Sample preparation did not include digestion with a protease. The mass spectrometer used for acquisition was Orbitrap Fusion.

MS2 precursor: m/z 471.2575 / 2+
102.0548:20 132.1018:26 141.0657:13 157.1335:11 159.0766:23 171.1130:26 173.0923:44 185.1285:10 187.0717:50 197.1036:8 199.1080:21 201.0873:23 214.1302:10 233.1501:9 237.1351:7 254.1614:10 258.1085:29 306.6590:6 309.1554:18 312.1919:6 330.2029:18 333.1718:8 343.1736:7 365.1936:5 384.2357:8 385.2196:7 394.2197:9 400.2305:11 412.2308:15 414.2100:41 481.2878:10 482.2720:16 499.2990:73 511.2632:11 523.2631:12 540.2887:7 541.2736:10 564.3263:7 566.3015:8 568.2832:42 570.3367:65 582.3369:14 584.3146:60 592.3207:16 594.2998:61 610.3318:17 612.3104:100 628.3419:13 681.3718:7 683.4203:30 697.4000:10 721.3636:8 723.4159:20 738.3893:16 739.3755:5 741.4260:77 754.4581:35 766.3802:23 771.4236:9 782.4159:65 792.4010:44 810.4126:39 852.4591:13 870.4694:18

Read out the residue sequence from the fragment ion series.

The 2+ precursor at m/z 471.2575 corresponds to a neutral mass of 940.500 Da.

y ions in order from the C-terminus, measured from water plus a proton (19.018):
y1 132.1018: +113.0840 = L/I
y2 233.1501: +101.0483 = T
y3 330.2029: +97.0528 = P
y ion 741.4260: +411.2231 = an unresolved gap
y ion 870.4694: +129.0434 = E
Step from the final y ion to the whole peptide (MH+): 71.04 = A

The b ions, taken from the N-terminus, build up from a proton (1.007):
b2 201.0873: +200.0800 = a gap that may be A + E, or C + P (this step gives no order)
b3 258.1085: +57.0212 = G
b4 414.2100: +156.1015 = R
b5 511.2632: +97.0532 = P
b6 612.3104: +101.0472 = T
b8 810.4126: +198.1022 = a gap that may be P + T (this step gives no order)
Taking water and the last b ion from MH+ leaves 113.08 = L/I

The matched sequence, AEGRPTPTI, has a theoretical mass of 940.498 Da. The masses do not tell L from I, so that choice is not read from the ladders.

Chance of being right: 99%
Identified fragments:
mz,ion
102.0548,immonium E
132.1018,y1
173.0923,a2
201.0873,b2
233.1501,y2
258.1085,b3
306.6590,b6^2
312.1919,y3-18
330.2029,y3
343.1736,internal EGR
412.2308,internal GRPT
414.2100,b4
511.2632,b5
584.3146,a6
594.2998,b6-18
612.3104,b6
723.4159,y7-18
741.4260,y7
782.4159,a8
792.4010,b8-18
810.4126,b8
852.4591,y8-18
870.4694,y8
Probable second peptide in the scan: GEALAPRQV [z=2] - b2 187.0717, y4 499.2990, y5 570.3367, y6 683.4203, y7 754.4581